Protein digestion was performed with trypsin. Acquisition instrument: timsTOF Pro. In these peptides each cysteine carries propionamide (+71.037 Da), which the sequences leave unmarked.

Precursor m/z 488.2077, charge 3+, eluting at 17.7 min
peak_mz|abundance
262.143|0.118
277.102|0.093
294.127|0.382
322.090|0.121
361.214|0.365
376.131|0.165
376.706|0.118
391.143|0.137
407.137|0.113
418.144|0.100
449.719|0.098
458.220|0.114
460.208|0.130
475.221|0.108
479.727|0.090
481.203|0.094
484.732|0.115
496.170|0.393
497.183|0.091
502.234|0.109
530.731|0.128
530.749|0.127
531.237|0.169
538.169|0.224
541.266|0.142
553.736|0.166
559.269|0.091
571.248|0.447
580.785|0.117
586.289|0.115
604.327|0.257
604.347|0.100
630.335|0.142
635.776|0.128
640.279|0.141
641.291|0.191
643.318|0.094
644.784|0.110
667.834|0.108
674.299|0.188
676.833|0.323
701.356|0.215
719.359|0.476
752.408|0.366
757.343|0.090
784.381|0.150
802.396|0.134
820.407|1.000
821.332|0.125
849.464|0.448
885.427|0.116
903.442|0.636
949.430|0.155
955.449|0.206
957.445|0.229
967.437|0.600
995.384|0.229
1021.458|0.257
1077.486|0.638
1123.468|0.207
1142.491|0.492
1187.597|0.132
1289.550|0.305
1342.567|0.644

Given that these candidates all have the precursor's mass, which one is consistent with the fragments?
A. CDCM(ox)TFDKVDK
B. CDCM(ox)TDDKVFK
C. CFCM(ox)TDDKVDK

Candidate C, CFCM(ox)TDDKVDK. Totals of matched b and y ions: 4 for A, 1 for B and 9 for C.

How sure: 99%
What each peak is: 262.143 = y2, 361.214 = y3, 604.327 = y5, 719.359 = y6, 820.407 = y7, 967.437 = y8, 571.248 = y9++, 644.784 = y10++, 496.170 = b3, 701.356 = y6-H2O, 802.396 = y7-H2O, 903.442 = y8-CH4SO, 949.430 = y8-H2O, 475.221 = y8-H2O++, 1077.486 = y9-CH4SO, 1123.468 = y9-H2O, 635.776 = y10-H2O++, 294.127 = a2, 460.208 = int. TDDK, 538.169 = int. CM(ox)TD